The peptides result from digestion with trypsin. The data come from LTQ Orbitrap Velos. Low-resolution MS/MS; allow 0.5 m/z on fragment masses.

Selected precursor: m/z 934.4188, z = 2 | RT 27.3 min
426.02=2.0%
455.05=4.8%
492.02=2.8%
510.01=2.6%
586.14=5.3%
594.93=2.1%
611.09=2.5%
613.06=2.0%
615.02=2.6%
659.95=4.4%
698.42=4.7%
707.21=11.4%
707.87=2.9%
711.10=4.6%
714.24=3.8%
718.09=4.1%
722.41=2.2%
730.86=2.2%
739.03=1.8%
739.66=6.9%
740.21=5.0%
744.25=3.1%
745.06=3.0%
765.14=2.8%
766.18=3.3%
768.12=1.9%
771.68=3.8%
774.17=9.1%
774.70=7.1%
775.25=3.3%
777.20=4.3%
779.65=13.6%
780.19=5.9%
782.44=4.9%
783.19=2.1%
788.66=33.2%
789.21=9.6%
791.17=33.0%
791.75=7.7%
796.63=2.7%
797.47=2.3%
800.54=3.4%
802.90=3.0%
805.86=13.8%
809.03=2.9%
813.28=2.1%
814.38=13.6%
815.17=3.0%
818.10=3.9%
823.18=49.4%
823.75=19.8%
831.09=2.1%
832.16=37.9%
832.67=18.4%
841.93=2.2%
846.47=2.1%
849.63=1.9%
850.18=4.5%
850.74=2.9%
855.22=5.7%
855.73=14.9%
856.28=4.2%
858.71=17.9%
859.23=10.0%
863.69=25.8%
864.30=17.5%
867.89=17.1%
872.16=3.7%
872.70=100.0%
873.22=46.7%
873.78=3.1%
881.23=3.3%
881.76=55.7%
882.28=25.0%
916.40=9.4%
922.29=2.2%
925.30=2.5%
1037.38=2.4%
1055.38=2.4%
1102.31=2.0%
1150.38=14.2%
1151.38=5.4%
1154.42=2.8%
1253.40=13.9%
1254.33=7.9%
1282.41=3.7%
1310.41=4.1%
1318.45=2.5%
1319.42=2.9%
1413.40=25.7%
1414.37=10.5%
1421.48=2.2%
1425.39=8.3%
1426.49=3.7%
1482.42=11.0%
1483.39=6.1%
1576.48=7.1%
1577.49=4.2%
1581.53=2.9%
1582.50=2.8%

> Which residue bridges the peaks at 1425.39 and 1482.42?
The gap comes to 57.03. The residue that fits is glycine (G), residue mass 57.02.

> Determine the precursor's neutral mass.
1866.823 Da, i.e. (m/z − 1.00728) × 2.

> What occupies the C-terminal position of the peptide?
Serine (S).

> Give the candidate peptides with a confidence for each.
#1 SAVQGPPERDLCGCYSVS - high, 99%

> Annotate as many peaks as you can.
881.76 b17++ or y17-H2O++ | 832.16 b16++ | 788.66 b15++ | 1413.40 b14 | 855.73 y16++ | 1150.38 b11 | 1253.40 b12 | 805.86 y15++ | 707.21 b14++ | 1482.42 y14 | 1414.37 b14 M+1 | 1425.39 y13 | 1254.33 b12 M+1 | 1576.48 b15 | 1483.39 y14 M+1 | 1151.38 b11 M+1 | 455.05 y4 | 1577.49 b15 M+1 | 718.09 y7 | 1426.49 y13 M+1 | 766.18 b8 | 615.02 y6 | 1037.38 b10 | 922.29 b9 | 831.09 y8 | 426.02 b5-NH3 | 1102.31 y10